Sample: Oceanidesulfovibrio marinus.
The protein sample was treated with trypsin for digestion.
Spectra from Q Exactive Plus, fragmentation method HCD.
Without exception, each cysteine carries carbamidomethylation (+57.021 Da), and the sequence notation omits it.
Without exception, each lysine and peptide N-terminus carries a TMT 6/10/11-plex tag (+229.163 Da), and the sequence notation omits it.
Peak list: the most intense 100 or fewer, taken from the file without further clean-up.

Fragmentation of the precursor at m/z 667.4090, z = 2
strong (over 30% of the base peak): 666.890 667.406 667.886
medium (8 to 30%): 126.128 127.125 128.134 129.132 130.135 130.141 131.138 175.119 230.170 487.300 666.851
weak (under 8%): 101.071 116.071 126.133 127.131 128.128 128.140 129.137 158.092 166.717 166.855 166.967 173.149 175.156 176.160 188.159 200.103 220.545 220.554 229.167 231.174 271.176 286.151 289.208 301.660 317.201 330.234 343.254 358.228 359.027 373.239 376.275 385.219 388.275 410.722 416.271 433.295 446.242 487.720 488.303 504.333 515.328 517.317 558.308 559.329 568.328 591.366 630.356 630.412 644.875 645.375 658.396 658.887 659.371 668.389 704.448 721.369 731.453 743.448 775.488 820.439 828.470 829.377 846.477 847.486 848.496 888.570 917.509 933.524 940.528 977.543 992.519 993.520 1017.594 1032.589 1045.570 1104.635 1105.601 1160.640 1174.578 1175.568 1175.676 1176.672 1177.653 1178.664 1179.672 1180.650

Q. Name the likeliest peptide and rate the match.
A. SELALSQK (prob. 99%)

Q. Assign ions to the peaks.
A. Q immonium = 101.071, tag reporter = 126.128, tag reporter = 126.133, tag reporter = 127.125, tag reporter = 127.131, tag reporter = 128.128, tag reporter = 128.134, tag reporter = 128.140, tag reporter = 129.132, tag reporter = 129.137, tag reporter = 130.135, tag reporter = 130.141, tag reporter = 131.138, cleaved tag = 230.170, cleaved tag isotope = 231.174, a1+ = 289.208, b1+ = 317.201, y1+ = 376.275, b2+ = 446.242, y2-NH3+ = 487.300, y2-NH3+ isotope = 488.303, y2+ = 504.333, b3+ = 559.329, y3+ = 591.366, b4+ = 630.356, precursor-H2O++ = 658.396, precursor-NH3++ = 658.887, precursor++ = 667.406, y4+ = 704.448, b5+ = 743.448, y5+ = 775.488, y6+ = 888.570, b7-H2O+ = 940.528
Further peaks fit a co-eluting peptide: SVTITDAQIR (2+, m/z 666.89): y1+ = 175.119, b2+ = 416.271, b3+ = 517.317, b5+ = 731.453, b6+ = 846.477, b7+ = 917.509, b8+ = 1045.570